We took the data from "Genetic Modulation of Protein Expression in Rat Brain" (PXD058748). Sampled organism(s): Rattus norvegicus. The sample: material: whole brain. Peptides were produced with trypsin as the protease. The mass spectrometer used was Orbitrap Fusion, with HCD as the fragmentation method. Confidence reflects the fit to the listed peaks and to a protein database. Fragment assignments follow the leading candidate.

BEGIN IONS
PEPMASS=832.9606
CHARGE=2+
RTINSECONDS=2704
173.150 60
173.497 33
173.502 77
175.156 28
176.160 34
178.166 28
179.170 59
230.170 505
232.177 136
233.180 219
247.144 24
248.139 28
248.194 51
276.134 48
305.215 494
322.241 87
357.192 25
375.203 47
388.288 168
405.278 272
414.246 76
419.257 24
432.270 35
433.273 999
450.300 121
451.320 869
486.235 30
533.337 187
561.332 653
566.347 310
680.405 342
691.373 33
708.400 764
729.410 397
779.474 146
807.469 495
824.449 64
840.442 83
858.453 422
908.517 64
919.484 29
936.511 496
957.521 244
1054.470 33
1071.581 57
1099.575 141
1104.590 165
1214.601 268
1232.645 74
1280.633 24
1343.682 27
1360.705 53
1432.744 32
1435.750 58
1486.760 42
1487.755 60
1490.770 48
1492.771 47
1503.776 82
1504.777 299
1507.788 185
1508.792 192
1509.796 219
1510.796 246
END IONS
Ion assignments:
- 451.320: y1 +K[TMTpro]
- 566.347: y2 +D
- 729.410: y3 +Y
- 858.453: y4 +E
- 957.521: y5 +V
- 1104.590: y6 +F
- 1232.645: y7 +Q
- 433.273: b1 +[TMTpro]-Q
- 561.332: b2 +Q
- 708.400: b3 +F
- 807.469: b4 +V
- 936.511: b5 +E
- 1099.575: b6 +Y
- 1214.601: b7 +D
- 840.442: y4-H2O
- 691.373: b3-NH3
- 919.484: b5-NH3
- 405.278: a1
- 533.337: a2
- 680.405: a3
- 779.474: a4
- 908.517: a5
- 1071.581: a6
- 824.449: parent-NH3 2+
- 247.144: FV internal
- 248.139: QF-CO internal
- 276.134: QF internal
- 375.203: QFV internal
- 305.215: tag ion
What it could be: {"[TMTpro]-QQFVEYDK[TMTpro]": "99%"}
PTMs: a TMTpro tag on the N-terminus and a TMTpro tag on K8
Calculated monoisotopic mass: 1663.9067 Da
Precursor error: -0.0 ppm
Intensity explained: 70%
Bonds covered: 7 of 7
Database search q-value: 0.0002
Taxon: Rattus norvegicus
Measured neutral mass: 1663.907 Da
Order taken from the database: none